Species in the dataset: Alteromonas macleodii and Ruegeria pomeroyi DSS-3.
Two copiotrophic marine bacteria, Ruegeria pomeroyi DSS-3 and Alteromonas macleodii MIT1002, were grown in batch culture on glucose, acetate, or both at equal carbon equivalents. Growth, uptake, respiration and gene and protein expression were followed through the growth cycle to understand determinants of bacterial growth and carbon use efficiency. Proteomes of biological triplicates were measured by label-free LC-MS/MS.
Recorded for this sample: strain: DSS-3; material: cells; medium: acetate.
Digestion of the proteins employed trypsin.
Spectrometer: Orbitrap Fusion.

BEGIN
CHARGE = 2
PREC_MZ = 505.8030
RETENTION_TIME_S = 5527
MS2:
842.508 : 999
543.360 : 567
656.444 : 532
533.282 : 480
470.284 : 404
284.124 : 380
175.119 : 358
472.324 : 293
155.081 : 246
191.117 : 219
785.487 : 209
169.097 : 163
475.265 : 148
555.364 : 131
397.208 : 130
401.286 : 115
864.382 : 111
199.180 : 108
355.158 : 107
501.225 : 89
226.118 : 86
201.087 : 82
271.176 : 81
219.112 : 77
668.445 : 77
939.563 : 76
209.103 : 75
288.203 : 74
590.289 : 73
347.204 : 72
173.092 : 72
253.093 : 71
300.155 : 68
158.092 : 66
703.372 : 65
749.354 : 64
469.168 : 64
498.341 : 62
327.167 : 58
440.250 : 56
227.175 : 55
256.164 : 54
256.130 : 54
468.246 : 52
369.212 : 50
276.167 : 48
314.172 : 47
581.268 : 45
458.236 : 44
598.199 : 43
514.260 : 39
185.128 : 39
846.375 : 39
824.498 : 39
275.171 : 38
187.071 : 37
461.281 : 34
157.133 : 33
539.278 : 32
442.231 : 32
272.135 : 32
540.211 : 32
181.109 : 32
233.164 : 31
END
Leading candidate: APGELAAILR [99%]
Calculated monoisotopic mass: 1009.5920 Da; Precursor mass error: -0.6 ppm; From protein: Restriction endonuclease BglII (SPO0928, Q5LUX4); Protein positions: 44-53; Organism: Ruegeria pomeroyi; Observed mass: 1009.591 Da; Residues whose order the peaks leave open: none
Interpreted peaks: 842.51 = y8, 543.36 = y5, 656.44 = y6, 470.28 = y9^2, 284.12 = internal PGE, 175.12 = y1, 472.32 = y4, 155.08 = internal PG, 785.49 = y7, 169.10 = b2, 397.21 = internal PGEL, 401.29 = y3, 199.18 = internal IL-CO, 355.16 = b4, 226.12 = b3, 271.18 = y2-NH3, 939.56 = y9, 288.20 = y2, 300.16 = internal GEL, 158.09 = y1-NH3, 327.17 = a4, 440.25 = a5, 227.18 = internal IL, 256.16 = internal LAA, 468.25 = b5, 314.17 = internal ELA, 185.13 = internal LA, 824.50 = y8-H2O, 187.07 = internal GE, 461.28 = y9-H2O^2, 157.13 = internal LA-CO, 539.28 = b6